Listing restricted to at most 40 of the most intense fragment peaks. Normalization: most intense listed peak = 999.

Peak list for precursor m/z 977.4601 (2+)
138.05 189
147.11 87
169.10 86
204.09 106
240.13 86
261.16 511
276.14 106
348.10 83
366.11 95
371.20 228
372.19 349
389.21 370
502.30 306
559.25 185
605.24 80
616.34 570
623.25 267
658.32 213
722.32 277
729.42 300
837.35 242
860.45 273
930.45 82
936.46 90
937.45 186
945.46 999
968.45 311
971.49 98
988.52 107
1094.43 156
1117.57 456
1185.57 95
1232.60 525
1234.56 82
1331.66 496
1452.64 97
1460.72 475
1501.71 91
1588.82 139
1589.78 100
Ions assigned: 147.11 [y1], 261.16 [y2], 276.14 [internal M[+15.9949]K], 348.10 [b3-H2O], 366.11 [b3], 371.20 [y3-H2O], 372.19 [y3-NH3], 389.21 [y3], 502.30 [y4], 559.25 [b5-CH4SO], 605.24 [b5-H2O], 616.34 [y5], 623.25 [b5], 658.32 [b6-CH4SO], 722.32 [b6], 729.42 [y6], 837.35 [b7], 860.45 [y7], 945.46 [precursor-CH4SO++], 968.45 [precursor-H2O++], 971.49 [y8-NH3], 988.52 [y8], 1094.43 [b9], 1117.57 [y9], 1232.60 [y10], 1331.66 [y11], 1452.64 [b12], 1460.72 [y12], 1501.71 [b13-CH4SO], 1588.82 [y13]
Candidates:
1. MSM[+15.9949]KEVDEQMLNIQNK 0.65
2. M[+15.9949]SMKEVDEQMLNIQNK 0.35
Positional isomers that this scan does not fully resolve.

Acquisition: The sample is from Nasonia vitripennis. Peptides were produced with trypsin as the protease. Instrument used: Q Exactive HF.